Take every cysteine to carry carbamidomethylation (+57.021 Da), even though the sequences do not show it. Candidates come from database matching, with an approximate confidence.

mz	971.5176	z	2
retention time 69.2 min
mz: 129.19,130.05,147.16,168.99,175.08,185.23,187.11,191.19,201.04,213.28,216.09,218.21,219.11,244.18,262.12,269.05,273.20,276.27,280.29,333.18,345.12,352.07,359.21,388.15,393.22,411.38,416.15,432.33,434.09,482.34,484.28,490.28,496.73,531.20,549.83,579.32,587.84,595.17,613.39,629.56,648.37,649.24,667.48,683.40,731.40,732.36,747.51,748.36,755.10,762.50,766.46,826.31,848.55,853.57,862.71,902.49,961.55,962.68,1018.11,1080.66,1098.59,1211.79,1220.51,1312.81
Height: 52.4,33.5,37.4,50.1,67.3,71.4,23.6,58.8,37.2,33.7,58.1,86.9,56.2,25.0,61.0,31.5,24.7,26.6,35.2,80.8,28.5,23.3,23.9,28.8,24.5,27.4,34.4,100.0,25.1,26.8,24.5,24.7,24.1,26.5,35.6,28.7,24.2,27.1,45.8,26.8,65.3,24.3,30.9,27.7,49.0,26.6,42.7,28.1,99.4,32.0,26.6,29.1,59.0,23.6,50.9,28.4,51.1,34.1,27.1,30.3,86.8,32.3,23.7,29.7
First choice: AFGGTPVTIHLTVTDVDAK
Estimated confidence: 0.99
PTMs: none
Source protein: Glyoxalase/bleomycin resistance protein/dioxygenase (MSMEI_5530, I7FL00)
Observed mass: 1941.021 Da
Ions assigned: [(147.16, "y1"), (218.21, "y2"), (432.33, "y4"), (648.37, "y6"), (747.51, "y7"), (848.55, "y8"), (961.55, "y9"), (1098.59, "y10"), (549.83, "y10++"), (1211.79, "y11"), (1312.81, "y12"), (755.10, "y14++"), (862.71, "y17++"), (276.27, "b3"), (531.20, "b6"), (731.40, "b8"), (129.19, "y1-H2O"), (853.57, "y17-H2O++"), (201.04, "b2-H2O"), (416.15, "b5-H2O"), (191.19, "a2"), (333.18, "y3 or b4"), (649.24, "y6 M+1"), (732.36, "b8 M+1")]

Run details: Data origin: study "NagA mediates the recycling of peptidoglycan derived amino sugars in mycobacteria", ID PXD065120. Organism: Mycolicibacterium smegmatis. Sample details: material: whole cells; medium: Middlebrook 7H9; time: mid-exponential phase (OD600 0.8); genotype: nagA deletion mutant. Cleavage enzyme: trypsin. MS/MS acquired on Orbitrap Fusion. The fragment scans are low resolution (about ±0.5 m/z).